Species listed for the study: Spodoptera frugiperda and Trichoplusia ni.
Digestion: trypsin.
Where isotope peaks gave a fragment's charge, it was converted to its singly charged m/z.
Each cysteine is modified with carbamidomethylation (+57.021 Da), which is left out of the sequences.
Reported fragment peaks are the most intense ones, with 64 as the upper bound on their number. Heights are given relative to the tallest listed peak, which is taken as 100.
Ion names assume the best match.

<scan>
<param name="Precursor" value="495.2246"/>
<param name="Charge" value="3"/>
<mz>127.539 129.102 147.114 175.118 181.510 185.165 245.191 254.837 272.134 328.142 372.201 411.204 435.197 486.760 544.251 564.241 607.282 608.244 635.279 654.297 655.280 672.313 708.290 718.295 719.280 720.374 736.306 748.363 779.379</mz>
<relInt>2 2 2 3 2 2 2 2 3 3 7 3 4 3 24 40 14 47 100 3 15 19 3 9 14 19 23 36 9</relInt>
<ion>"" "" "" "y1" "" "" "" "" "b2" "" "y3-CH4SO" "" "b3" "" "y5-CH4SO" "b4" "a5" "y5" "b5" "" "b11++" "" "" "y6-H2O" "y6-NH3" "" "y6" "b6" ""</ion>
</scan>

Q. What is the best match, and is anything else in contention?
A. RDYEALQGDM[+15.9949]NR
Confidence: 99%
Lower-ranked matches: none

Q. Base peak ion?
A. m/z 635.279 is labelled b5, which refers to the first 5 residues (RDYEA), charge 1+.

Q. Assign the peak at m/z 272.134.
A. The ion at m/z 272.134 is b2, corresponding to the first 2 residues (RD), charge 1+.

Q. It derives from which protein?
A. Kinesin-like protein (LOC118266680, A0A9R0EI14, Spodoptera frugiperda), residues 469 to 480; the same sequence is also encoded elsewhere (other genes: 2).